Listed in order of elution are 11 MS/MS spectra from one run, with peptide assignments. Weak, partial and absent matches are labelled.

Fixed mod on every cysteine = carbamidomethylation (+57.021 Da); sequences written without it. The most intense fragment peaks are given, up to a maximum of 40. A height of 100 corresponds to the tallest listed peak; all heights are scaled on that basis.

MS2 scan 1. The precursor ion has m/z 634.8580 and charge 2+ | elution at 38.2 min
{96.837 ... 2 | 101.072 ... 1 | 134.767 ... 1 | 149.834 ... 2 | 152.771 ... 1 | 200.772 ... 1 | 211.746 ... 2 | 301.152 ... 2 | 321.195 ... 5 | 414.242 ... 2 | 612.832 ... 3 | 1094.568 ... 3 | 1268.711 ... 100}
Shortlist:
#1 TAQIVDARPAAR, probability 0.90
Calculated mass: 1267.6997 Da; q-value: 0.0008; Measured neutral mass: 1267.701 Da; Order not shown by the fragments: T1-Q3, V5-D6, A7-R12
Identified fragments:
immonium Q 101.072
b3 301.152
y6 2+ 321.195
b4 414.242
precursor 1268.711

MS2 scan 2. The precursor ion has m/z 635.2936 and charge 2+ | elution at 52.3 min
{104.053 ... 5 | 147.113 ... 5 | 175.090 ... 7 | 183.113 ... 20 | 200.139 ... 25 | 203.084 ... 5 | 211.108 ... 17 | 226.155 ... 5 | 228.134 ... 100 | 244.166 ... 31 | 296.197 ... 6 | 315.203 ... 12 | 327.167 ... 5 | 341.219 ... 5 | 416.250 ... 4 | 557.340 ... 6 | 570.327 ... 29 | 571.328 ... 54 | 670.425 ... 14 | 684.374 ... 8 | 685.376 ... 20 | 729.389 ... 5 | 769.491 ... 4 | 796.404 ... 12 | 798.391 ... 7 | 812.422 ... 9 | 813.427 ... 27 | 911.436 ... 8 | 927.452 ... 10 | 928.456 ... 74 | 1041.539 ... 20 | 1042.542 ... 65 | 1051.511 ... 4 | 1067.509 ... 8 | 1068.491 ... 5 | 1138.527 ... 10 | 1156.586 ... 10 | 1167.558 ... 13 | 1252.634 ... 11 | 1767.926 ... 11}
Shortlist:
#1 MASGANYEAIDK, probability 0.45
#2 MASGANYEALDK, probability 0.45
These differ only by I and L, which have the same mass.
Measured neutral mass: 1268.573 Da
Identified fragments for the leading candidate:
immonium M 104.053
y1 147.113
a2 175.090
b2 203.084
y10 1067.509
y11 1138.527
Probable co-eluting peptide: LNIDQNPGTAPK/2 at m/z 634.34, with b2 228.134, y2 244.166, y3 315.203, b3 341.219, y4 416.250, y6 570.327, y8 812.422, y9 927.452

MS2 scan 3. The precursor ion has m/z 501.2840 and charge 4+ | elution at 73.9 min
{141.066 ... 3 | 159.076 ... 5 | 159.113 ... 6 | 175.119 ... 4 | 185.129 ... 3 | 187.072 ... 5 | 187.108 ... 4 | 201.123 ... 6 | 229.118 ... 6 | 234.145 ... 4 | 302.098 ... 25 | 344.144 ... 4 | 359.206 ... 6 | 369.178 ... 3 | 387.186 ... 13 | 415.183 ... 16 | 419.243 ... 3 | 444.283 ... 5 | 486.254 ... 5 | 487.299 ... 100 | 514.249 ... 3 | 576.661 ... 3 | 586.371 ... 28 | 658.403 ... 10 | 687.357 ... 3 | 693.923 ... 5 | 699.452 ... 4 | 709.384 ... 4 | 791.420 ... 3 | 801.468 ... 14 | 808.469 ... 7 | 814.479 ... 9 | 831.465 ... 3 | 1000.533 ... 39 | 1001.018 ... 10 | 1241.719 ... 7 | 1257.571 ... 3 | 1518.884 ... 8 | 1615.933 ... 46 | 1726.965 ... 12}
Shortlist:
#1 ASVEPGGVRLVEVHQPLSK, probability 0.90
Calculated mass: 2001.1007 Da; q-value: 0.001; Measured neutral mass: 2001.107 Da; Order not shown by the fragments: A1-S2, V3-E4, G6-E12, V13-Q15, P16-L17, S18-K19
Identified fragments:
b2-H2O 141.066
b2 159.076
y2 234.145
b4-H2O 369.178
b4 387.186
y4 444.283
y12-H2O 2+ 693.923
y7 808.469
y14 1518.884
y15 1615.933
y16-H2O 1726.965

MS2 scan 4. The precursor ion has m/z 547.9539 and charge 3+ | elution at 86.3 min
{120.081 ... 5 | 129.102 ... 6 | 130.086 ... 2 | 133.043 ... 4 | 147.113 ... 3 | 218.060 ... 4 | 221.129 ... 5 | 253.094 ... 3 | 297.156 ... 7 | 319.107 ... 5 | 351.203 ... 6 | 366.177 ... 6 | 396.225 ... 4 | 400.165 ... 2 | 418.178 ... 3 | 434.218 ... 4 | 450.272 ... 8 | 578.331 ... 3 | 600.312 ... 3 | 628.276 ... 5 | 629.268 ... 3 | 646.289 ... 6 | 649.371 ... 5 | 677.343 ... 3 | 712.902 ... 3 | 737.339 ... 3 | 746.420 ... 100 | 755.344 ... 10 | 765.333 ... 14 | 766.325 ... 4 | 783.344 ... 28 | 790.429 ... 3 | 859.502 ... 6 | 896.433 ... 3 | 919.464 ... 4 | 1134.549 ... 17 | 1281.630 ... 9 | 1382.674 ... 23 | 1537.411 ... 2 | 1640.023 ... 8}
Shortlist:
#1 CGTVIDHIPAQVGFK, probability 0.99
Calculated mass: 1640.8345 Da; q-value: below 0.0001; Measured neutral mass: 1640.840 Da; Order not shown by the fragments: C1-G2, I5-D6, G13-F14
Identified fragments:
immonium F 120.081
y1-H2O 129.102
y1-NH3 130.086
a1 133.043
y1 147.113
b2 218.060
internal DH 253.094
internal PAQ 297.156
b3 319.107
y3 351.203
internal IDH 366.177
internal PAQV 396.225
b4-H2O 400.165
b4 418.178
y4 450.272
y5 578.331
internal PAQVGF 600.312
b6-H2O 628.276
b6 646.289
y6 649.371
y13 2+ 712.902
y7 746.420
b7-H2O 765.333
b7 783.344
y8 859.502
b8 896.433
Probable co-eluting peptide: SGITFSQELKDAGMR/3 at m/z 547.28, with y4 434.218, y6 677.343, y7 790.429, y8 919.464, y11 1281.630, y12 1382.674

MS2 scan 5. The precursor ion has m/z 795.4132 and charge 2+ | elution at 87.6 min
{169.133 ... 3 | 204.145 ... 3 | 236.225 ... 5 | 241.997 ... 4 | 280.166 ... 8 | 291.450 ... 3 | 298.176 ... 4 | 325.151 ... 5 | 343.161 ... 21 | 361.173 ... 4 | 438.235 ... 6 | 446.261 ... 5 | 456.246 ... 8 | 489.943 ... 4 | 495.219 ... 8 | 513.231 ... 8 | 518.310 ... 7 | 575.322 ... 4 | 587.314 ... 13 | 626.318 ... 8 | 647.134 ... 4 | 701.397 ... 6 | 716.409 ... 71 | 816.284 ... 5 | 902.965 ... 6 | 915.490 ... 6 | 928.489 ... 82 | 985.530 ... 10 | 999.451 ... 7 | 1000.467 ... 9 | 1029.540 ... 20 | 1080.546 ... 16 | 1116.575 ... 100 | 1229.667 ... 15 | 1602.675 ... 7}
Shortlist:
#1 ASTTISTPDPTPFVR, probability 0.90
Calculated mass: 1588.8097 Da; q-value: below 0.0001; Measured neutral mass: 1588.812 Da; Order not shown by the fragments: A1-T4, P8-D9, P10-T11, P12-R15
Identified fragments:
b4-H2O 343.161
b4 361.173
b5-H2O 456.246
y4 518.310
y6 716.409
y8 928.489
y9 1029.540
y10 1116.575
y11 1229.667

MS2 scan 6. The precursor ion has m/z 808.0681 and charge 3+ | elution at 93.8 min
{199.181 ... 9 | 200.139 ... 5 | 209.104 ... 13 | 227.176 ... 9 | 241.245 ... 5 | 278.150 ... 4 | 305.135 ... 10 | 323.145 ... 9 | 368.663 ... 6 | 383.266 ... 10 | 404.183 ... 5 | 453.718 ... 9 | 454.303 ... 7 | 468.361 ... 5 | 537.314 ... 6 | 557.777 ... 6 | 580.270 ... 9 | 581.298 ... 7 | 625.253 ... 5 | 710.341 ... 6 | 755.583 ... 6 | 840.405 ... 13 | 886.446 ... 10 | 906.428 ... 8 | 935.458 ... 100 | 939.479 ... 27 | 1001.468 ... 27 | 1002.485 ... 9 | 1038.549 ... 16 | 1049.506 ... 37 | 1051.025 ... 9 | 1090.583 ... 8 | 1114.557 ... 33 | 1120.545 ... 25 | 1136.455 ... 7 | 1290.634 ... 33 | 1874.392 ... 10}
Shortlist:
#1 HANPCGVAVSTTILDAYDRAYK, probability 0.90
Calculated mass: 2421.1747 Da; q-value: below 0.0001; Measured neutral mass: 2421.182 Da; Order not shown by the fragments: H1-A2, P4-V7, S10-I13, A16-D18, R19-K22
Identified fragments:
b2 209.104
b3-H2O 305.135
b3 323.145
b7 2+ 368.663
b8 2+ 404.183
b9 2+ 453.718
y4 537.314
y9 2+ 557.777
y7 886.446
b9 906.428
y8 1001.468
y9 1114.557
b13-H2O 1290.634
Probable co-eluting peptide: LIVGLANPGAEYAATR/2 at m/z 808.45, with b2 227.176, b4 383.266, y9 935.458, y10 1049.506, y11 1120.545

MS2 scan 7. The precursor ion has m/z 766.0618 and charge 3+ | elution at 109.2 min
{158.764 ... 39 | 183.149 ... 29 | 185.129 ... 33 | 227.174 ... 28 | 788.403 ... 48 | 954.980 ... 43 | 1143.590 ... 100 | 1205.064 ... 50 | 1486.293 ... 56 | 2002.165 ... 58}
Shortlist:
#1 LAAQNDNVDVINQIEAIYHR, probability 0.60
#2 other, probability 0.40
Measured neutral mass: 2295.164 Da
Identified fragments:
b2 185.129
y6 788.403
y9 1143.590

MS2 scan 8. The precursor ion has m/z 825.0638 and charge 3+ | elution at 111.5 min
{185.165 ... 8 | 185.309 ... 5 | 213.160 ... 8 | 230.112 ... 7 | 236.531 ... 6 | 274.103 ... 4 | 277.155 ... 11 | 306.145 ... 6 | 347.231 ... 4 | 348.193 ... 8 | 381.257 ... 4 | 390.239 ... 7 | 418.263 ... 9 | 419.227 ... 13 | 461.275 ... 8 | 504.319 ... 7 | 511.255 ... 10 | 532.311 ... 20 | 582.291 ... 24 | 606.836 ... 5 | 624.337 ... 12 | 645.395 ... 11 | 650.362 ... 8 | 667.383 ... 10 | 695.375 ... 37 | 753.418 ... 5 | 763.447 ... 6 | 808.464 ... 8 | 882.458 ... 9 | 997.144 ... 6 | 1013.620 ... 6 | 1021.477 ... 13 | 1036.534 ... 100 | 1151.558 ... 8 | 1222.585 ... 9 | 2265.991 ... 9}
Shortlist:
#1 IVMMSSVTGDMVADPGETAYALSK, probability 0.90
Calculated mass: 2472.1586 Da; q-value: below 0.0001; Measured neutral mass: 2472.170 Da; Order not shown by the fragments: I1-V2, M3-D10, M11-V12, P15-G16, T18-Y20, L22-K24
Identified fragments:
a2 185.165
b2 213.160
internal TGD 274.103
internal AYA 306.145
y3 347.231
internal YAL 348.193
y4 418.263
internal AYAL 419.227
y7 753.418
y8 882.458
b10 1021.477
y10 1036.534
y11 1151.558
y12 1222.585

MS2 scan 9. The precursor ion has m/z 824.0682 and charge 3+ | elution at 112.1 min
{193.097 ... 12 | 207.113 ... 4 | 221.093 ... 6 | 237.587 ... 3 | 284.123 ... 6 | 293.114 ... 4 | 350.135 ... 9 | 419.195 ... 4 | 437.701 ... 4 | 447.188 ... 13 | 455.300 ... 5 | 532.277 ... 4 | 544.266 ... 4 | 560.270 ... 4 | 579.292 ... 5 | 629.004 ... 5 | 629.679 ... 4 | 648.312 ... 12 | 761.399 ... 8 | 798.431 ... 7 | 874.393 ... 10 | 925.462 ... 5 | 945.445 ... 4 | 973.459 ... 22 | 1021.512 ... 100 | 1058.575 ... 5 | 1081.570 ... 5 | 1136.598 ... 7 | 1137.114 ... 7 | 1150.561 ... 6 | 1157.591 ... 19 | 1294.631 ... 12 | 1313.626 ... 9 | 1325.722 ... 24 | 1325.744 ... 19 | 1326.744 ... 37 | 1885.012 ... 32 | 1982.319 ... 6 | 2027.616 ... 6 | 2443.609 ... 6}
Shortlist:
#1 LSHTCFQVLAYEPYLALCER, probability 0.90
Calculated mass: 2469.1821 Da; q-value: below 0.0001; Measured neutral mass: 2469.183 Da; Order not shown by the fragments: L1-Q7, L9-A10, P13-Y14, A16-R20
Identified fragments:
internal YE 293.114
b7 2+ 437.701
b10 2+ 579.292
y5 648.312
y6 761.399
b7 874.393
b8 973.459
y8 1021.512
y9 1150.561
b10 1157.591
y10 1313.626

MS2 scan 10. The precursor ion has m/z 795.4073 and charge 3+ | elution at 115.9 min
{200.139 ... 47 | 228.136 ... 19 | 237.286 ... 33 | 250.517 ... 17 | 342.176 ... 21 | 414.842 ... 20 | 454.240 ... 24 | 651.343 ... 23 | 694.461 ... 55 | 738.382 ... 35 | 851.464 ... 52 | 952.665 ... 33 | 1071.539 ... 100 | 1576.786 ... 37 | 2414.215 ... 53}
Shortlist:
#1 NINLM(ox)EQAGLNVGYLSYNVQK, probability 0.90
Calculated mass: 2383.1842 Da; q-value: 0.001; Measured neutral mass: 2383.200 Da; Order not shown by the fragments: N1-I2, L4-V12, G13-Y14, Y17-K21
Identified fragments:
a2 200.139
b2 228.136
b3 342.176
y5 651.343
y6 738.382
y7 851.464
y9 1071.539

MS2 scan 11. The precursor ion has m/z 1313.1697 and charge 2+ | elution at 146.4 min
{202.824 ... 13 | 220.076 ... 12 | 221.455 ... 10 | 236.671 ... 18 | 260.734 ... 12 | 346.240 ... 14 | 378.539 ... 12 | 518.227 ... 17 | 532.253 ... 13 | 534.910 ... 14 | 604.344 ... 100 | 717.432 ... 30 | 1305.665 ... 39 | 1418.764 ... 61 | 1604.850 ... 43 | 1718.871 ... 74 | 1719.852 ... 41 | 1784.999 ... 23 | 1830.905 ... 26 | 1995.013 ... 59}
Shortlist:
#1 IETGMVYINWLTDTAAELPFGGVK, probability 0.90
Calculated mass: 2624.3196 Da; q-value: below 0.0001; Measured neutral mass: 2624.325 Da; Order not shown by the fragments: I1-M5, Y7-I8, T12-E17, P19-K24
Identified fragments:
b5 532.253
y6 604.344
y7 717.432
y13 1305.665
y14 1418.764
y15 1604.850
y16 1718.871
y18 1995.013

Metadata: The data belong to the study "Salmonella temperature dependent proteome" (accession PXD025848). The material is from Salmonella enterica subsp. enterica serovar Typhimurium str. 14028S. Late-log cells lysed in 9.3 M urea; DTT reduction, iodoacetamide alkylation, LysC/trypsin digestion; nano-LC on PepMap C18 (50 cm, 180 min gradient) with Q Exactive Plus, data-dependent MS/MS, label-free quantification. Peptides were generated by digestion with trypsin.